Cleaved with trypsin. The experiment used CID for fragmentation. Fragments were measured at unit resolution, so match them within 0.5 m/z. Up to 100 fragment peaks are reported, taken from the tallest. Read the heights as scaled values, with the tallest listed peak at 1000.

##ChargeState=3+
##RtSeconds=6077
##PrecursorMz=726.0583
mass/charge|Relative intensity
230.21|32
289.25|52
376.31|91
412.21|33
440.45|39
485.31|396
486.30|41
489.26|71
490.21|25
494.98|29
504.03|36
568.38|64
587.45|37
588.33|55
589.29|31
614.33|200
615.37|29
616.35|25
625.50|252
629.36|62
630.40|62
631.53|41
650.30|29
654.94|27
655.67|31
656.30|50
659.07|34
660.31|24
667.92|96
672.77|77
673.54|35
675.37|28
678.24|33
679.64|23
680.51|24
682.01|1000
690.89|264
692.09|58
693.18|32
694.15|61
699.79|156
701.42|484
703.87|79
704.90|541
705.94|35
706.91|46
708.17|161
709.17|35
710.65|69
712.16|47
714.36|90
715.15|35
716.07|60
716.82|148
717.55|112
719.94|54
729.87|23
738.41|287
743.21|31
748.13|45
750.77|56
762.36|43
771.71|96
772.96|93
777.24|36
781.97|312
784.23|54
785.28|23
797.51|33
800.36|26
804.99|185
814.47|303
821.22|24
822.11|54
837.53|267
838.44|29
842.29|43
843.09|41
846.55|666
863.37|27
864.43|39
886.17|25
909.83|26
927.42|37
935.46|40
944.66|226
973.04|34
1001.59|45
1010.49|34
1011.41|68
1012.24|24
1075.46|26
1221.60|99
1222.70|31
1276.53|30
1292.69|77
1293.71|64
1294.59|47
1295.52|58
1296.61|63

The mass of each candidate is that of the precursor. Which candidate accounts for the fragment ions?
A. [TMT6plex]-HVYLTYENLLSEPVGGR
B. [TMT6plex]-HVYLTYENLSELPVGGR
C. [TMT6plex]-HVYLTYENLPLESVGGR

(A)

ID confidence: near certain, 99%
Annotation: 289.25 [y3], 485.31 [y5], 486.30 [y5 isotope], 614.33 [y6], 615.37 [y6 isotope], 625.50 [b8^2+], 629.36 [b3], 682.01 [b9^2+], 701.42 [y7], 714.36 [a4], 738.41 [b10^2+], 781.97 [b11^2+], 814.47 [y8], 837.53 [b12-18^2+], 846.55 [b12^2+], 927.42 [y9], 944.66 [b14^2+]